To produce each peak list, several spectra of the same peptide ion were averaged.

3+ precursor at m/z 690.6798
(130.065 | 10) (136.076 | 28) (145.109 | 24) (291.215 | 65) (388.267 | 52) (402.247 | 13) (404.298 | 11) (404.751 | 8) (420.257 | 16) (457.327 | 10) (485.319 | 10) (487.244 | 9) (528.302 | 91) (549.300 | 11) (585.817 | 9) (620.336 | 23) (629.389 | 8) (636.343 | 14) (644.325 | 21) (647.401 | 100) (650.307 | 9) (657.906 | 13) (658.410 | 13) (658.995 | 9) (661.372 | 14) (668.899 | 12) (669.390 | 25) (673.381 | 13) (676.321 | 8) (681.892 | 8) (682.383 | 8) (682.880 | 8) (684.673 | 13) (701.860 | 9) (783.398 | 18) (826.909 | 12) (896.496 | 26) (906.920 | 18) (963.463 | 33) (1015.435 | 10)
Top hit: [iTRAQ4plex]-LC[Carbamidomethyl]SYMTDK[iTRAQ4plex]YAEEK[iTRAQ4plex] (99%)
Mods: an iTRAQ 4-plex tag on the N-terminus, carbamidomethylation on C2, an iTRAQ 4-plex tag on K8 and an iTRAQ 4-plex tag on K13
Elemental formula: C82[13C]9H144N19[15N]3O28S2
Calculated monoisotopic mass: 2069.0175 Da
Explained intensity: 51%
Interpreted peaks: 136.076 immonium Y, 145.109 tag ion, 291.215 y1, 402.247 y2-H2O, 420.257 y2, 487.244 b3-H2O, 528.302 y6^2, 549.300 y3, 585.817 y7^2, 620.336 y4, 636.343 y8^2, 644.325 b8^2, 650.307 b4-H2O, 684.673 precursor-H2O^3, 701.860 y9^2, 783.398 y5, 826.909 y11^2, 906.920 y12^2, 1015.435 b7

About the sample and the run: Species: Plasmodium falciparum. These are HCD spectra.